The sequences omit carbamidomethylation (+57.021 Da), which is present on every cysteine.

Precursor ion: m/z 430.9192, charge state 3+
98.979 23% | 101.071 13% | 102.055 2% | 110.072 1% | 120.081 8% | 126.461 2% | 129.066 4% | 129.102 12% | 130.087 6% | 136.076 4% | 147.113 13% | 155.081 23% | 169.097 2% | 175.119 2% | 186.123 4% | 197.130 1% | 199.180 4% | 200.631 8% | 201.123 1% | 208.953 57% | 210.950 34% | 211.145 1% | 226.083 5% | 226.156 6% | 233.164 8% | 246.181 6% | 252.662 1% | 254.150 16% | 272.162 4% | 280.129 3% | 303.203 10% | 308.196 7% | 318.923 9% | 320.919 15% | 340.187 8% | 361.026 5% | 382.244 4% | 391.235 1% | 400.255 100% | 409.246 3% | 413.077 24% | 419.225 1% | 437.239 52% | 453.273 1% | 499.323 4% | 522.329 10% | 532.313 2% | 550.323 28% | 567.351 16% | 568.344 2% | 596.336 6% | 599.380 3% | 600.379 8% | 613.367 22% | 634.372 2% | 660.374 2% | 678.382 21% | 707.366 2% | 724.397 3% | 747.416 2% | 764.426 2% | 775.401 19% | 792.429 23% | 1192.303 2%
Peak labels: 147.113 = y1 +K, 246.181 = y2 +V, 303.203 = y3 +G, 400.255 = y4 +P, 200.631 = y4++, 499.323 = y5 +V, 613.367 = y6 +N, 308.196 = b3 +PPL, 437.239 = b4 +E, 550.323 = b5 +L, 678.382 = b6 +Q, 792.429 = b7 +N, 129.102 = y1-H2O, 130.087 = y1-NH3, 382.244 = y4-H2O, 596.336 = y6-NH3, 724.397 = y7-NH3, 419.225 = b4-H2O, 532.313 = b5-H2O, 660.374 = b6-H2O, 775.401 = b7-NH3, 409.246 = a4, 522.329 = a5, 764.426 = a7, 155.081 = int PG, 197.130 = int VP, 211.145 = int PL, 254.150 = int VPG, 340.187 = int PLE, 453.273 = int PLEL, 101.071 = immonium Q, 102.055 = immonium E
Proposed sequence: PPLELQNVPGVK [0.99]
Mods: none
Formula: C59H99N15O17
Monoisotopic mass: 1289.7343 Da
Intensity explained: 62%
From protein: Arp2/3 complex 34 kDa subunit (SMACR_00432, A0A8S8ZUI1)
Protein positions: 220-231
Precursor neutral mass: 1289.736 Da
Order not fixed by the main ion series: P1-L3

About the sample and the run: Sample organism: Sordaria macrospora. Protease: trypsin.